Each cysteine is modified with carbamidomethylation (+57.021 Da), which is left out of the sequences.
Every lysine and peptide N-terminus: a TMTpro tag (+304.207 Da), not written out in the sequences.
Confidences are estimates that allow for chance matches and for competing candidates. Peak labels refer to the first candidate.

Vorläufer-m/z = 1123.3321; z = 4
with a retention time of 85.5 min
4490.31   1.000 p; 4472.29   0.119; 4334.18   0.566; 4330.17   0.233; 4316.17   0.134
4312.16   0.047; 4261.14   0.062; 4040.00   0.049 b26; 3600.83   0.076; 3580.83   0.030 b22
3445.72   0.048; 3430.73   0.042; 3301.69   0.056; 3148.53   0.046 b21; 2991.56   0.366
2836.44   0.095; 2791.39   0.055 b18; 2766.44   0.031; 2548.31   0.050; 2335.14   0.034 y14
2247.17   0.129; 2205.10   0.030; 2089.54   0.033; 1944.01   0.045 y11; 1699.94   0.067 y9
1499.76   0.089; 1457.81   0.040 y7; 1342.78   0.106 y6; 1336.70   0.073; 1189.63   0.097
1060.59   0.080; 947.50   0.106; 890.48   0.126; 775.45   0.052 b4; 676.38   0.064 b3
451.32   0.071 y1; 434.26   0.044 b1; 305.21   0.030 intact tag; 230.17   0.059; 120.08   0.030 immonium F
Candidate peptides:
- ELEVNGIEFYPQKEFDEDLEDKTENDK	fairly high, 90%
Modifications: only the fixed ones
Elemental formula: C175[13C]28H313N37[15N]8O67
Calculated monoisotopic mass: 4489.3171 Da
Error: -4.0 ppm
Intensity explained: 39%
Measured neutral mass: 4489.299 Da

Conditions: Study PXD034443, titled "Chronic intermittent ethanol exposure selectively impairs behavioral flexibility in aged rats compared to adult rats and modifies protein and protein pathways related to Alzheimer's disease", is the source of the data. The sample material stems from Rattus norvegicus. Conditions of this sample: material: hippocampus; time: young adult (8 weeks old at start); tmt mix: ethanol gavage and water gavage rats; fraction: 15. Proteins were proteolysed with trypsin. Instrument = Q Exactive HF.